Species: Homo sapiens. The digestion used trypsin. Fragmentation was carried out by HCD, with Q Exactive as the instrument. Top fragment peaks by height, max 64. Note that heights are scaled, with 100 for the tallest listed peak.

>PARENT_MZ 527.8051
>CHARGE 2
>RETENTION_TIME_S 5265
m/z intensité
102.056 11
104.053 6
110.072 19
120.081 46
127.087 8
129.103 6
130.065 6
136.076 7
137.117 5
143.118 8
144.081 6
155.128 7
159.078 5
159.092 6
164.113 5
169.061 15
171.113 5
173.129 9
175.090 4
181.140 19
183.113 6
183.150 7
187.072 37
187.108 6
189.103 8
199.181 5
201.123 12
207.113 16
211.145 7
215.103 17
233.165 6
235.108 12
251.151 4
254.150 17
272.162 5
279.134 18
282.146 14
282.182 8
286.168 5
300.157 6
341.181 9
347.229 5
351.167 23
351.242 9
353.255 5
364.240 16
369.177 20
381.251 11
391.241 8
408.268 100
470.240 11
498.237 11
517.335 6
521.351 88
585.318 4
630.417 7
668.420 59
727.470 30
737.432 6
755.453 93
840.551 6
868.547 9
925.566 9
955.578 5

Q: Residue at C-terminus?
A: Residue: arginine (R).

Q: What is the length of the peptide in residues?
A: Length: 10 residues.

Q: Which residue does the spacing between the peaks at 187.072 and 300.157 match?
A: gap=113.085; residue=leucine or isoleucine (L/I); residue mass=113.084

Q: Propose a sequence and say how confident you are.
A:
  EGLSFLGGLR[+6.0201] (high, 99%)

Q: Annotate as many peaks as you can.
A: 181.140 -> y1 +R[+6.0201], 351.242 -> y3 +GL, 408.268 -> y4 +G, 521.351 -> y5 +L, 668.420 -> y6 +F, 755.453 -> y7 +S, 925.566 -> y9 +GL, 187.072 -> b2 +EG, 300.157 -> b3 +L, 164.113 -> y1-NH3, 391.241 -> y4-NH3, 169.061 -> b2-H2O, 282.146 -> b3-H2O, 369.177 -> b4-H2O, 102.056 -> a1, 159.078 -> a2, 272.162 -> a3, 143.118 -> int GL-CO, 171.113 -> int GL, 173.129 -> int LS-CO, 183.113 -> int LS-H2O, 201.123 -> int LS, 207.113 -> int SF-CO, 235.108 -> int SF, 120.081 -> imm. F

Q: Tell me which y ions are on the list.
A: y1, y3, y4, y5, y6, y7 and y9.

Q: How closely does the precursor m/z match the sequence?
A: Referenced to the computed m/z of 527.8030, the error is +4.0 ppm.

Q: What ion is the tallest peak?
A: The ion observed at m/z 408.268 is y4. It represents the last 4 residues (GGLR), charge 1+.